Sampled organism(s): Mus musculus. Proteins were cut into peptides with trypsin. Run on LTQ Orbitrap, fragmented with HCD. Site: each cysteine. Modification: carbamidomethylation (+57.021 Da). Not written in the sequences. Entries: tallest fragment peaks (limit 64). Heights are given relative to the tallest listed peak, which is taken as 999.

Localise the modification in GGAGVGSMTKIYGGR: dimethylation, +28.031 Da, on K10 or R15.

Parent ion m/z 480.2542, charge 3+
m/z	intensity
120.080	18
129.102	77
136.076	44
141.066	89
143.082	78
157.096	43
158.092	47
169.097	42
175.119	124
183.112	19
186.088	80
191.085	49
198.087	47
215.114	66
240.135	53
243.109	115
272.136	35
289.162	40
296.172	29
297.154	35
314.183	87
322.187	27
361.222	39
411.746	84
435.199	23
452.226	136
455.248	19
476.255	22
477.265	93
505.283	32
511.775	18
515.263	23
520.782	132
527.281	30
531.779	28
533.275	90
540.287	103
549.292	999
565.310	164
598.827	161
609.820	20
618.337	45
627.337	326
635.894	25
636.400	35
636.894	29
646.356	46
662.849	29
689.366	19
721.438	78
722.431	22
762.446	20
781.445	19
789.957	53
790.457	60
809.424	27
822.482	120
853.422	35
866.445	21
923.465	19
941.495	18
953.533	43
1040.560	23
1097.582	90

The ions y1 at 175.119, y4 at 452.226 and y5 at 565.310 fit K10 and not R15. The modified site is K10, giving GGAGVGSMTK(me2)IYGGR.

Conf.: 90%
Interpreted peaks:
129.102 internal-GV-CO
136.076 imm Y
157.096 internal-GV
158.092 a3
175.119 y1
186.088 b3
215.114 y2-NH3
243.109 b4
272.136 y3-NH3
289.162 y3
361.222 y6^2
411.746 y7^2
435.199 y4-NH3
452.226 y4
476.255 internal-SMTK(me2)
477.265 y8^2
511.775 y9-H2O^2
520.782 y9^2
540.287 y10-H2O^2
549.292 y10^2
565.310 y5
598.827 y11^2
618.337 y12-H2O^2
627.337 y12^2
721.438 y6
822.482 y7
953.533 y8
1040.560 y9
1097.582 y10